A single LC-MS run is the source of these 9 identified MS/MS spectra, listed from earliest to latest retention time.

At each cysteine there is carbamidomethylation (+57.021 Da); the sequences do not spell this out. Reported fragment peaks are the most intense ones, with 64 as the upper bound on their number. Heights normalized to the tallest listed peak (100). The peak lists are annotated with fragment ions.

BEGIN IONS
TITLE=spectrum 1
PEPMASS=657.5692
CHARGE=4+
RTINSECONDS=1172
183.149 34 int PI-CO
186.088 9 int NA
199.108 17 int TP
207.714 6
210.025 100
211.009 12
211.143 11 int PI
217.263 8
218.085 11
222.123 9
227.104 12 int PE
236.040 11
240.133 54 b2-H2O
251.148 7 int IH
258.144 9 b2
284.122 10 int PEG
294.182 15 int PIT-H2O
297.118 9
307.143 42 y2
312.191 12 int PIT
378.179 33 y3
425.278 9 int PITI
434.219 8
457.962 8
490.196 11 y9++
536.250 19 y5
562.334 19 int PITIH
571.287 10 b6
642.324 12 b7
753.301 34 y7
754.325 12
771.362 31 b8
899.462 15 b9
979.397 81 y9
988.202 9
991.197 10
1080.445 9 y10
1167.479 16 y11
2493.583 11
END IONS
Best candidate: KENAGAAEKPITIHSTPEGCSAACK
Est. probability: 0.99
Elemental formula: C108H179N33O39S2

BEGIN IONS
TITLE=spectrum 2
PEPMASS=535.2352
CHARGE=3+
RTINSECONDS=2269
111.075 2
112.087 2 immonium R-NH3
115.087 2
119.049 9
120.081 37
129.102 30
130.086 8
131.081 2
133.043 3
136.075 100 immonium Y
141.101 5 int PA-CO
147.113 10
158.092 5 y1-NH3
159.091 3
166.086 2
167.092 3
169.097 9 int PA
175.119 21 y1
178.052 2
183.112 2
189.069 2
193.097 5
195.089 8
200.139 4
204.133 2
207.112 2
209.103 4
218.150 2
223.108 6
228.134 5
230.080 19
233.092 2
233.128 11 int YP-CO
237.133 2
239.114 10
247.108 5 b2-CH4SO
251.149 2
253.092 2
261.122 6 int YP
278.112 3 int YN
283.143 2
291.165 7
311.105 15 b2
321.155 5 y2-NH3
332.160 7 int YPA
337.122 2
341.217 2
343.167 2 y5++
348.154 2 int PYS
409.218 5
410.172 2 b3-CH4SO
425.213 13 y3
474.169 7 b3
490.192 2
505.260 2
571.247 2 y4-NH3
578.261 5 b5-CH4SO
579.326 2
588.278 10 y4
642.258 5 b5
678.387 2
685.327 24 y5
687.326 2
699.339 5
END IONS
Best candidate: YM(+15.99)YPAYNPYSYR
Est. probability: 0.99
Elemental formula: C76H98N16O21S

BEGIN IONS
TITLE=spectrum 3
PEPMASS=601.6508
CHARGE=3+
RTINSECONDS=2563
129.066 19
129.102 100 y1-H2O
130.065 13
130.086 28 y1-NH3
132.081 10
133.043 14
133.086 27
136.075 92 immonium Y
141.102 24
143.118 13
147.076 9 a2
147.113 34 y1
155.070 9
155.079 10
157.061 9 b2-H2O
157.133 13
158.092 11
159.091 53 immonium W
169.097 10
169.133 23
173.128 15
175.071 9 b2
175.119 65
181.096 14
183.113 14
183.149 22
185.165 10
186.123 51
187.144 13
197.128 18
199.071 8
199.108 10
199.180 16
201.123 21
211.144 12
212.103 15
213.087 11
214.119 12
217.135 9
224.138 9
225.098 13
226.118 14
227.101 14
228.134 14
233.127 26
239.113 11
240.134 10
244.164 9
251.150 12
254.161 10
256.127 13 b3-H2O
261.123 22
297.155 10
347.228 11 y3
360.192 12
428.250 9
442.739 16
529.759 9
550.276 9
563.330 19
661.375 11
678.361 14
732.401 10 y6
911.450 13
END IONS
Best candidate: SSVPIHSLSYAWQSIK
Est. probability: 0.90
Elemental formula: C83H127N21O24

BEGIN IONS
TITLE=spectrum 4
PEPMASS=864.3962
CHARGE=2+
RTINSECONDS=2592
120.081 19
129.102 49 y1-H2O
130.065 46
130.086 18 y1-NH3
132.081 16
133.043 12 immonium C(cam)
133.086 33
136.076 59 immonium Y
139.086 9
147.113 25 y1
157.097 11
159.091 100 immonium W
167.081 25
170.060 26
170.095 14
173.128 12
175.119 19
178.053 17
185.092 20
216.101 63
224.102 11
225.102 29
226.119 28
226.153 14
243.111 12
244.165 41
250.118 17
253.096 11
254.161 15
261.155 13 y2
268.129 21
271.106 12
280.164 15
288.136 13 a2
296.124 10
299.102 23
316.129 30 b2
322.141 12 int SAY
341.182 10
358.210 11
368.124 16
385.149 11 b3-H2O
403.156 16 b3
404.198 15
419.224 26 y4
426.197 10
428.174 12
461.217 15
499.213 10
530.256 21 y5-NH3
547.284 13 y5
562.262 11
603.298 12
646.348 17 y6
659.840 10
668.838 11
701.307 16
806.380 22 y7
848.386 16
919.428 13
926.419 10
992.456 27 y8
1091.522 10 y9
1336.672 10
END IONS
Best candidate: WESAYVWCVQGTNK
Est. probability: 0.99
Elemental formula: C78H110N20O23S
Taxon: Xenopus laevis

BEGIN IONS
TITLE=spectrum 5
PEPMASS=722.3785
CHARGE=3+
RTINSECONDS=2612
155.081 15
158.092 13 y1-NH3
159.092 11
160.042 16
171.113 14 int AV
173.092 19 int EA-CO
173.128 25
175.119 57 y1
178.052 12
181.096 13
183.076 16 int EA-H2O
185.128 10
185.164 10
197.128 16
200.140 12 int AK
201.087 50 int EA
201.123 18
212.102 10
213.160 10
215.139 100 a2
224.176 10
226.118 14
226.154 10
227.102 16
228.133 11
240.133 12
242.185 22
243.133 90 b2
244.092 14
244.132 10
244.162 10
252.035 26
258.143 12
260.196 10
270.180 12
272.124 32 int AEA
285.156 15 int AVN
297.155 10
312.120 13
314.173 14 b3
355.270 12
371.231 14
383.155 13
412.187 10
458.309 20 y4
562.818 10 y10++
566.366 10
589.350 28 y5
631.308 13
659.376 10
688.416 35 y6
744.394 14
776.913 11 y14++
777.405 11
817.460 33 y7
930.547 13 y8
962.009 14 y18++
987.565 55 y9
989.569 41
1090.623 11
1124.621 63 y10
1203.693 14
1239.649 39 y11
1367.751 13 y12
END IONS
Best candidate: IEAEAVNAKDHGLEVMGLIR
Est. probability: 0.90
Elemental formula: C93H157N27O30S

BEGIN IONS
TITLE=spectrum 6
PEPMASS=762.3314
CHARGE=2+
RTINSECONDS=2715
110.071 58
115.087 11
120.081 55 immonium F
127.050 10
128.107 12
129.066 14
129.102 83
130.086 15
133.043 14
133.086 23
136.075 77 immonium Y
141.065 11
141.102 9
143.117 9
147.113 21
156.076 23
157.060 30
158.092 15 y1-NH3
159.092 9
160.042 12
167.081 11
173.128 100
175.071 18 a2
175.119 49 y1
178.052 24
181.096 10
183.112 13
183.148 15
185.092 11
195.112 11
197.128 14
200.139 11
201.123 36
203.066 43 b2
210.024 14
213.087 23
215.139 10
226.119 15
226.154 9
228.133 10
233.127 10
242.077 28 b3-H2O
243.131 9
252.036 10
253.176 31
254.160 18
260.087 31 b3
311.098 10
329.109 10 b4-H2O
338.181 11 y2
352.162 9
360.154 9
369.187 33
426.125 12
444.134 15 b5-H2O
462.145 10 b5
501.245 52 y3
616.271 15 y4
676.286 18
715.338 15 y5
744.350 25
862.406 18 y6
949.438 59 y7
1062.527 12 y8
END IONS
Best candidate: SDGSDISFVDYYR
Est. probability: 0.99
Elemental formula: C67H94N16O25
Taxon: Xenopus laevis

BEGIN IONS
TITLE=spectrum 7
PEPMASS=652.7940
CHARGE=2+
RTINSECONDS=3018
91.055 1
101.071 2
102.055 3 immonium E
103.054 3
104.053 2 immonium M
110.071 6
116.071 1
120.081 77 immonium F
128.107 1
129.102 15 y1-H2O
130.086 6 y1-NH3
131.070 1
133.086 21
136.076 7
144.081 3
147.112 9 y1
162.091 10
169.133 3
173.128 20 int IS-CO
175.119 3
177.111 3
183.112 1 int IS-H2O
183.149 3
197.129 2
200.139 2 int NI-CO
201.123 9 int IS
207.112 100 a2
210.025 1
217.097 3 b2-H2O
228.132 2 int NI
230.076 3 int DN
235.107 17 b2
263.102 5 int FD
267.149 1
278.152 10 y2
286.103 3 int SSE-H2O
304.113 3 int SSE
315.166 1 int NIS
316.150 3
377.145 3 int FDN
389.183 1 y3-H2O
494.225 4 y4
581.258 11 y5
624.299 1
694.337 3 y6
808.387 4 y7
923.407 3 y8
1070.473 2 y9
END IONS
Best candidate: SFFDNISSEMK
Est. probability: 0.99
Elemental formula: C57H85N13O20S

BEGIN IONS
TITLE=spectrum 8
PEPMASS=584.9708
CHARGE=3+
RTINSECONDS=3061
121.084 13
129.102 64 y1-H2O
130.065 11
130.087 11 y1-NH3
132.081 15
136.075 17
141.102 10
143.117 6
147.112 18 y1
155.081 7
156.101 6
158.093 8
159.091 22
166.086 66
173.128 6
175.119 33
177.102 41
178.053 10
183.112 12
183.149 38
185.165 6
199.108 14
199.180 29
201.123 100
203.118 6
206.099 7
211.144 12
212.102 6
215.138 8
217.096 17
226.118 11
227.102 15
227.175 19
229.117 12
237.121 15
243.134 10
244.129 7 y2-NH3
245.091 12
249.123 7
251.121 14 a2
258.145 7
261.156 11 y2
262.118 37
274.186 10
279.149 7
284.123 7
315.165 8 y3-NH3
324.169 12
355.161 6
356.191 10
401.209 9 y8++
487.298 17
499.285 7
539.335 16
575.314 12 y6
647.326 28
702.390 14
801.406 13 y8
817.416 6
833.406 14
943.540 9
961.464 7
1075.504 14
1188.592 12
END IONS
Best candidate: FMQTFLLAPEGSVANK
Est. probability: 0.90
Elemental formula: C80H125N19O23S
Taxon: Xenopus laevis

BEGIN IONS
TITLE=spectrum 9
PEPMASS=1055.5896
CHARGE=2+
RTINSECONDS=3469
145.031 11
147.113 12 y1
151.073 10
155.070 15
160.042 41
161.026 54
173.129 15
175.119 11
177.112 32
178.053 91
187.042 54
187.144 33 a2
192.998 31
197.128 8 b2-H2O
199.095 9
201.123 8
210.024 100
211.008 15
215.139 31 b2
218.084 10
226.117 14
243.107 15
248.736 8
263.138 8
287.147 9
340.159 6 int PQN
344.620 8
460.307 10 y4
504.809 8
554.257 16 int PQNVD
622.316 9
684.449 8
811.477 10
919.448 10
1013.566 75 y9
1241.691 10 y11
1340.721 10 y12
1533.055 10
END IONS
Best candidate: TILSNQIVDIPQNVDISLK
Est. probability: 0.90
Elemental formula: C93H160N24O31

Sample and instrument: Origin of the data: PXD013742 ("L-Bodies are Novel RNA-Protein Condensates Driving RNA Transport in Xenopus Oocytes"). This one is from Xenopus laevis. Formaldehyde cross-linked oocyte lysate, Sephacryl S400 size-exclusion, immunoprecipitation of void fractions, tryptic digestion, C18 Sep-Pak desalting; 90 min reversed-phase C18 gradient on Agilent 1200 HPLC with Q Exactive Plus. Experimental condition: material: oocyte lysate, cross-linked, size-exclusion void-volume fractions; time: stage II oocyte. Peptides were generated by digestion with trypsin.